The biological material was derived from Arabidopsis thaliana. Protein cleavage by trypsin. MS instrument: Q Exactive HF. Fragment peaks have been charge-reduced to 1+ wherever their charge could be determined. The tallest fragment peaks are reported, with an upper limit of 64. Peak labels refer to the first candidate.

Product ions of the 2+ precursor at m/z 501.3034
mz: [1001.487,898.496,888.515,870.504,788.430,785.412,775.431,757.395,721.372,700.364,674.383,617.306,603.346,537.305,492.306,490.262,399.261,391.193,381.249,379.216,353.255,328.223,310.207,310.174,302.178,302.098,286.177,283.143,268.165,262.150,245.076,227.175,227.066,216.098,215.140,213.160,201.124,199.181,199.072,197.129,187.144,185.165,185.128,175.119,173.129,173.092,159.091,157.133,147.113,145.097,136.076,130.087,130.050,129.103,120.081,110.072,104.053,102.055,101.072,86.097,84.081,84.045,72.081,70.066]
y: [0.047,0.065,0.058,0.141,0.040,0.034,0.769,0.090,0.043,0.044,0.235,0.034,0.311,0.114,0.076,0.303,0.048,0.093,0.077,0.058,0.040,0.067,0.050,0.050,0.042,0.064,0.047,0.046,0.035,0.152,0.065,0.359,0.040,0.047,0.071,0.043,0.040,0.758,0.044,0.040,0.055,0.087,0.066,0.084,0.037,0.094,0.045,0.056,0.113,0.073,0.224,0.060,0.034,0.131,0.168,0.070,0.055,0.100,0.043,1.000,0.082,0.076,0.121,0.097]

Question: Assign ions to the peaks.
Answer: 175.119 y1 | 262.150 y2 | 391.193 y3 | 490.262 y4 | 603.346 y5 | 302.178 y5++ | 674.383 y6 | 775.431 y7 | 888.515 y8 | 227.175 b2 | 328.223 b3 | 399.261 b4 | 379.216 y7-H2O++ | 870.504 y8-H2O | 381.249 b4-H2O | 199.181 a2 | 145.097 internal TA-CO | 157.133 internal AI-CO | 173.092 internal TA | 185.128 internal AI | 185.165 internal IV-CO | 187.144 internal LT-CO | 197.129 internal LT-H2O | 213.160 internal IV | 215.140 internal LT | 268.165 internal LTA-H2O | 286.177 internal LTA | 72.081 imm(V) | 84.045 imm(E-H2O) | 86.097 imm(L/I) | 102.055 imm(E)

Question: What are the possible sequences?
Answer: LLTAIVESR
Confidence in the match: 99%
Alternatives: none close

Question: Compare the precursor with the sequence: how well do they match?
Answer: Error in ppm: +0.6 (calculated m/z 501.3031).

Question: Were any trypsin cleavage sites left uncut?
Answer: The peptide contains none.

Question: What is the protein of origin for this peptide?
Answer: Protein LEO1 homolog (VIP4, Q9FNQ0), residues 390 to 398; number of other genes with the same peptide: 2.

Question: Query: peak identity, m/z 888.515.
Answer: m/z 888.515 is labelled y8, which refers to the last 8 residues (LTAIVESR), charge 1+.